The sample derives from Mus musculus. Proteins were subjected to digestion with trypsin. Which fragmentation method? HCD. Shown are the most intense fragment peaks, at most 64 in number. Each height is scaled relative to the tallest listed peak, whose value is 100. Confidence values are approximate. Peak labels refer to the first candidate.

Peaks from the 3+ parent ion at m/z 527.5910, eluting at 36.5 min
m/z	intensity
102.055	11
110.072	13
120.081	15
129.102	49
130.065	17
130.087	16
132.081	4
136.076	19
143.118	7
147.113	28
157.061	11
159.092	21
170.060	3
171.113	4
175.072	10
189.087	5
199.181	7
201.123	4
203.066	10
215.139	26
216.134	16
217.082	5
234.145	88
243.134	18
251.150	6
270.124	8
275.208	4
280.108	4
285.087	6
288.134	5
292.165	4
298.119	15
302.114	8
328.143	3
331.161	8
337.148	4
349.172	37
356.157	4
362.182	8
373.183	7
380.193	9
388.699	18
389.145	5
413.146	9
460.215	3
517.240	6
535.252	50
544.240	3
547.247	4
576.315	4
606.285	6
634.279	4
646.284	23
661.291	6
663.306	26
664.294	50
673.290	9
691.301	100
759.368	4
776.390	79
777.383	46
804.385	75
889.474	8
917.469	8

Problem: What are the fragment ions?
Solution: y1 +K at 147.113, y2 +S at 234.145, y3 +D at 349.172, y4 +W at 535.252, y5 +E at 664.294, y6 +L at 777.383, b2 +SE at 217.082, b3 +R at 373.183, b4 +S at 460.215, b5 +S at 547.247, b6 +S at 634.279, b7 +G at 691.301, b8 +L at 804.385, b9 +L at 917.469, y1-18 at 129.102, y1-17 at 130.087, y2-18 at 216.134, y3-18 at 331.161, y4-18 at 517.240, y5-18 at 646.284, y6-18 at 759.368, b3-17 at 356.157, b7-18 at 673.290, b7-18^2 at 337.148, a2 at 189.087, a6 at 606.285, a7 at 663.306, a8 at 776.390, a9 at 889.474, GL-28 internal at 143.118, SS-18 internal at 157.061, GL internal at 171.113, SS internal at 175.072, DS internal at 203.066, LE-28 internal at 215.139, LE internal at 243.134, WD internal at 302.114, WDS internal at 389.145, LEWD internal at 544.240, imm E at 102.055, imm W at 159.092

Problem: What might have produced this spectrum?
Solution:
1) SERSSSGLLEWDSK (high, 99%)